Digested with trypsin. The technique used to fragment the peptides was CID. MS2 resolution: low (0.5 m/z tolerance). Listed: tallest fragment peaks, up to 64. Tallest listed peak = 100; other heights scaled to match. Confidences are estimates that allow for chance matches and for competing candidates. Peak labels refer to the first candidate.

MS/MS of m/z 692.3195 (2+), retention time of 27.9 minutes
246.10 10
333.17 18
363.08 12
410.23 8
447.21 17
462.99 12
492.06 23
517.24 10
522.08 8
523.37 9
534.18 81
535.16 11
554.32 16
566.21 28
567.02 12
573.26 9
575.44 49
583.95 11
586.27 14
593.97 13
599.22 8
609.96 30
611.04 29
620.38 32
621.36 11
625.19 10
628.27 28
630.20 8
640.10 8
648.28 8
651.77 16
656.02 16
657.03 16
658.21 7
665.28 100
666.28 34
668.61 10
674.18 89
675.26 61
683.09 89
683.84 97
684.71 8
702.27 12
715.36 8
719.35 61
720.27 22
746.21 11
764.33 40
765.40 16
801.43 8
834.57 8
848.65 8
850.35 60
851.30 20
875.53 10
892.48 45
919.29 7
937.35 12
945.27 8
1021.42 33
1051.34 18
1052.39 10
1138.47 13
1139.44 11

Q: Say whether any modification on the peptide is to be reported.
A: No modification to report.

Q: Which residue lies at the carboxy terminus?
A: Arginine, symbol R.

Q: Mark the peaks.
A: 246.10 -> y2 | 333.17 -> y3 | 447.21 -> y4 | 534.18 -> y5 | 665.28 -> y6 | 764.33 -> y7 | 892.48 -> y8 | 1021.42 -> y9 | 575.44 -> y10(2+) | 363.08 -> b3 | 492.06 -> b4 | 620.38 -> b5 | 719.35 -> b6 | 850.35 -> b7 | 937.35 -> b8 | 1051.34 -> b9 | 1138.47 -> b10 | 517.24 -> y5-NH3 | 648.28 -> y6-NH3 | 702.27 -> b6-NH3 | 919.29 -> b8-H2O | 683.09 -> precursor-H2O(2+) | 535.16 -> y5 13C | 621.36 -> b5 13C | 666.28 -> y6 13C | 720.27 -> b6 13C | 765.40 -> y7 13C | 851.30 -> b7 13C | 1052.39 -> b9 13C | 1139.44 -> b10 13C

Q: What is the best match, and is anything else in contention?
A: AYQEQVMSNSAR
Match confidence: very strong

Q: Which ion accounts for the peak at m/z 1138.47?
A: m/z 1138.47 represents b10, namely the first 10 residues (AYQEQVMSNS), charge 1+.

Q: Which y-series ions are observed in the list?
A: y2, y3, y4, y5, y6, y7, y8, y9 and y10.